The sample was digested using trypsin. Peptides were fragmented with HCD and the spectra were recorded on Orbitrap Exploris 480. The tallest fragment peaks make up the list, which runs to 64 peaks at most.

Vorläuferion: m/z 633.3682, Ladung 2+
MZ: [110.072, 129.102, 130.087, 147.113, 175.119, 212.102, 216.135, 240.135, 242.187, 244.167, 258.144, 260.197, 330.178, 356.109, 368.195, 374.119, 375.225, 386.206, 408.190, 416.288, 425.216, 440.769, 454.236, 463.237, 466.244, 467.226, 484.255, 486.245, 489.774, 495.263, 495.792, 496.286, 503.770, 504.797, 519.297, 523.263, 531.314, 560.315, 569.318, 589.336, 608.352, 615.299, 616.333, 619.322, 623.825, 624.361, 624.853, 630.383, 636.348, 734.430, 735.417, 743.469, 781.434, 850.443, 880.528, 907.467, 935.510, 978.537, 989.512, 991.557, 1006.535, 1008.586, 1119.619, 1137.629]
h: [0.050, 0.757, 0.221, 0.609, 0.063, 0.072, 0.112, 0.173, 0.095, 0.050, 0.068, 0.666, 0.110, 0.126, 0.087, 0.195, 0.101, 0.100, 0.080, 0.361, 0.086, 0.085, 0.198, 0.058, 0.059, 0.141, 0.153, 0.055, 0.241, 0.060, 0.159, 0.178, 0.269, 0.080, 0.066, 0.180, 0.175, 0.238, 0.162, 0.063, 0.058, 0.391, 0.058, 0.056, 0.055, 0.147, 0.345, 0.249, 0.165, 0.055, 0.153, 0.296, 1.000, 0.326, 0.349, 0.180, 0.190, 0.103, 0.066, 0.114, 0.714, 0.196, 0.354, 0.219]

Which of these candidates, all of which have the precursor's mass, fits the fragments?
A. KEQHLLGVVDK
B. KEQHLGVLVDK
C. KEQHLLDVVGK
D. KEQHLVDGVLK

KEQHLVDGVLK, option D.

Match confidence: 0.99
Peak annotations:
147.113,y1
260.197,y2
416.288,y4
531.314,y5
630.383,y6
743.469,y7
880.528,y8
440.769,y8^2
1008.586,y9
504.797,y9^2
1137.629,y10
569.318,y10^2
258.144,b2
386.206,b3
523.263,b4
636.348,b5
735.417,b6
850.443,b7
907.467,b8
454.236,b8^2
1006.535,b9
503.770,b9^2
1119.619,b10
560.315,b10^2
129.102,y1-18
130.087,y1-17
242.187,y2-18
991.557,y9-17
495.792,y9-18^2
496.286,y9-17^2
240.135,b2-18
368.195,b3-18
619.322,b5-17
989.512,b9-17
608.352,a5
978.537,a9
624.361,precursor-18^2
624.853,precursor-17^2
110.072,Imm-H